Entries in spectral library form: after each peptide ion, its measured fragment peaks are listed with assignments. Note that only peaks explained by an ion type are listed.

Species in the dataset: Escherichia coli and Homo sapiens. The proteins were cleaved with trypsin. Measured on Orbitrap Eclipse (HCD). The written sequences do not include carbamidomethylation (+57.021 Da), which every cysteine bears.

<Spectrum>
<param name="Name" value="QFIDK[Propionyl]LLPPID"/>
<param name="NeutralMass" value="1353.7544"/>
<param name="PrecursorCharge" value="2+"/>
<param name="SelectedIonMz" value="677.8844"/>
<mzs>101.07 120.08 183.15 199.18 211.14 227.17 229.12 247.13 298.21 300.16 308.20 344.18 389.22 413.24 441.23 504.25 526.32 560.31 671.34 688.37 773.45 783.44 784.43 801.45 896.52 914.53</mzs>
<intensities>2.6 13.8 16.6 6.7 12.5 7.5 2.8 2.7 2.9 5.8 11.0 18.3 3.9 10.9 100.0 5.6 5.2 3.7 7.2 10.4 2.6 5.1 2.9 13.2 4.2 8.7</intensities>
<assignment>"a1+" "immonium F" "LP-CO internal" "LL-CO internal" "LP internal" "LL internal" "y2-H2O+" "y2+" "K[Propionyl]L internal" "DK[Propionyl] internal" "LPP internal" "y3+" "b3+" "IDK[Propionyl] internal" "y4+" "b4+" "IDK[Propionyl]L internal" "FIDK[Propionyl] internal" "b5-NH3+" "b5+" "a6+" "b6-H2O+" "b6-NH3+" "b6+" "b7-H2O+" "b7+"</assignment>
</Spectrum>
Confidence in the match: 90%

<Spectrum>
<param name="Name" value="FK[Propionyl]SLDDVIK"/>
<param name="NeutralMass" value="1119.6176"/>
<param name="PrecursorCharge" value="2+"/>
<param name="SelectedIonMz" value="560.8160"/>
<mzs>84.08 86.10 120.08 129.10 130.09 147.11 173.13 185.16 201.12 213.16 215.10 242.19 244.17 260.20 272.16 315.17 316.15 330.13 332.20 344.15 359.27 401.22 419.23 431.18 443.21 474.29 487.28 551.81 552.31 589.32 702.40 744.36 762.37 771.42 789.43 843.42 861.44 973.55</mzs>
<intensities>19.3 10.7 78.3 12.8 9.7 22.1 4.5 4.2 5.7 1.9 1.8 2.2 3.6 19.5 3.4 8.1 2.9 5.3 35.8 2.7 8.4 2.5 9.5 14.4 3.8 9.5 11.2 3.4 3.6 7.4 13.0 1.8 3.9 2.6 100.0 1.9 1.8 12.4</intensities>
<assignment>"immonium K-NH3" "immonium L/I" "immonium F" "y1-H2O+" "y1-NH3+" "y1+" "SL-CO internal" "VI-CO internal" "SL internal" "VI internal" "DV internal" "y2-H2O+" "K[Propionyl]S-CO internal" "y2+" "K[Propionyl]S internal" "b2-NH3+" "SLD internal" "DDV internal" "b2+" "LDD internal" "y3+" "b3-H2O+" "b3+" "SLDD internal" "LDDV internal" "y4+" "y8++" "precursor-H2O++" "precursor-H2O++ M+1" "y5+" "y6+" "b6-H2O+" "b6+" "y7-H2O+" "y7+" "b7-H2O+" "b7+" "y8+"</assignment>
</Spectrum>
Confidence in the match: 90%

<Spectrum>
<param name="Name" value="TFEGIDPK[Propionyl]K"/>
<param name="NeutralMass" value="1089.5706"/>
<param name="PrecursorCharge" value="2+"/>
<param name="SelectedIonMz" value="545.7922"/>
<mzs>84.04 84.08 86.10 102.05 120.08 129.10 130.09 147.11 221.13 249.12 277.12 282.18 331.23 378.17 428.29 543.31 656.40 713.42 824.45 842.46</mzs>
<intensities>6.1 7.8 19.9 4.0 13.6 8.4 3.9 8.0 100.0 28.8 4.3 9.5 4.9 3.3 56.1 12.2 3.4 28.7 10.0 38.8</intensities>
<assignment>"immonium E-H2O" "immonium K-NH3" "immonium L/I" "immonium E" "immonium F" "y1-H2O+" "y1-NH3+" "y1+" "a2+" "b2+" "FE internal" "PK[Propionyl] internal" "y2+" "b3+" "y3+" "y4+" "y5+" "y6+" "y7-H2O+" "y7+"</assignment>
</Spectrum>
Confidence in the match: 90%